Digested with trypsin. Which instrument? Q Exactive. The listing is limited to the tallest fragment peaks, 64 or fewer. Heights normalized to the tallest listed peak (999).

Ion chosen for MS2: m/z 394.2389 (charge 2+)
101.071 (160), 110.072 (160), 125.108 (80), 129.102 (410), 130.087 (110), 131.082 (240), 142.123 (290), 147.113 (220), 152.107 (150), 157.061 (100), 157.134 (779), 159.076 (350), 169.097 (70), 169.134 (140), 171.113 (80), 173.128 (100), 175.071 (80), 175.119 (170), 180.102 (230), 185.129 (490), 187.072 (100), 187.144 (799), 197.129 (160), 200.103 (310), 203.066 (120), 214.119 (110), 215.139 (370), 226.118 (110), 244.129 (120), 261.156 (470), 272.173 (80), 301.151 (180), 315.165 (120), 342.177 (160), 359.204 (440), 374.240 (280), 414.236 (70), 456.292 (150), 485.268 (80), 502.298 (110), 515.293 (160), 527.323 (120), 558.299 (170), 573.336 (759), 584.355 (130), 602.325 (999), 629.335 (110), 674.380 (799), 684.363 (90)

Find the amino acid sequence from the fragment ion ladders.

The 2+ precursor ion, m/z 394.2389, has neutral mass 786.463 Da.

For the y series, read from the C-terminus and start from water plus a proton (19.018):
y1 147.113: +128.095 = K
y2 261.156: +114.043 = N
y3 374.240: +113.084 = L/I
y4 502.298: +128.058 = Q
y5 573.336: +71.038 = A
y6 674.380: +101.044 = T
Step from the last y ion to MH+: 113.09 = L/I

From the N-terminus, the b series, with one proton (1.007) as its origin:
b2 215.139: +214.132 = a gap that could be L/I + T
b4 414.236: +199.097 = a gap that could be A + Q
b5 527.323: +113.087 = L/I
Spacing between the final b ion and MH+ minus water: 242.14 = a gap that could be E + L/I, or K + N

So the match is LTAQINK, and its mass works out to 786.460 Da. The mass differences alone cannot distinguish L from I.

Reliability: 0.99
Assignments:
| m/z | ion |
|---|---|
| 101.07 | imm Q |
| 129.10 | y(1)-H2O |
| 130.09 | y(1)-NH3 |
| 147.11 | y(1) |
| 187.14 | a(2) |
| 197.13 | b(2)-H2O |
| 215.14 | b(2) |
| 244.13 | y(2)-NH3 |
| 261.16 | y(2) |
| 301.15 | int TAQ |
| 374.24 | y(3) |
| 414.24 | b(4) |
| 485.27 | y(4)-NH3 |
| 502.30 | y(4) |
| 527.32 | b(5) |
| 573.34 | y(5) |
| 674.38 | y(6) |